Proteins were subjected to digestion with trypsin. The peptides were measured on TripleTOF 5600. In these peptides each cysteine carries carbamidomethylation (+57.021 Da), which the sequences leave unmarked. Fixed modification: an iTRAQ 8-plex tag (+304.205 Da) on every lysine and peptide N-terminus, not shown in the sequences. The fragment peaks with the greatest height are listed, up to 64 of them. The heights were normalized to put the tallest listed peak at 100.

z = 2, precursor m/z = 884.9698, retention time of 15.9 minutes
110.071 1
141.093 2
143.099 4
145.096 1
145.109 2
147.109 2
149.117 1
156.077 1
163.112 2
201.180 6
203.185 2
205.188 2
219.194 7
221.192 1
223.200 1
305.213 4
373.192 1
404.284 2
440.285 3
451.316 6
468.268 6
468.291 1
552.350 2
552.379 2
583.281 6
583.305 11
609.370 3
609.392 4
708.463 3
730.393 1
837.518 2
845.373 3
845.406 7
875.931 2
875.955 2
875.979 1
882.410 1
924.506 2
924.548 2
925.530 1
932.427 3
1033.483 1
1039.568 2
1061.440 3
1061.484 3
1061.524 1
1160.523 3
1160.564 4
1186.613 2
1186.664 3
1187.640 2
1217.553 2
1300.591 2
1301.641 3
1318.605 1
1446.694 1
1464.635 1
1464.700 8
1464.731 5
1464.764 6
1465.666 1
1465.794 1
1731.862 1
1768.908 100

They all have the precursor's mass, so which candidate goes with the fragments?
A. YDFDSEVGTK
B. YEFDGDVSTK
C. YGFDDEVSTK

(A)
Matched b and y ions stand at 15 for A, 5 for B and 5 for C.

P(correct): 99%
Fragment ions: 305.213 -> whole tag; 440.285 -> a(1); 451.316 -> y(1); 468.268 -> b(1); 583.305 -> b(2); 609.392 -> y(3); 708.463 -> y(4); 845.406 -> b(4); 875.955 -> precursor-H2O++; 924.548 -> y(6); 932.427 -> b(5); 1039.568 -> y(7); 1061.484 -> b(6); 1160.523 -> b(7); 1186.613 -> y(8); 1217.553 -> b(8); 1300.591 -> b(9)-H2O; 1301.641 -> y(9); 1318.605 -> b(9); 1768.908 -> precursor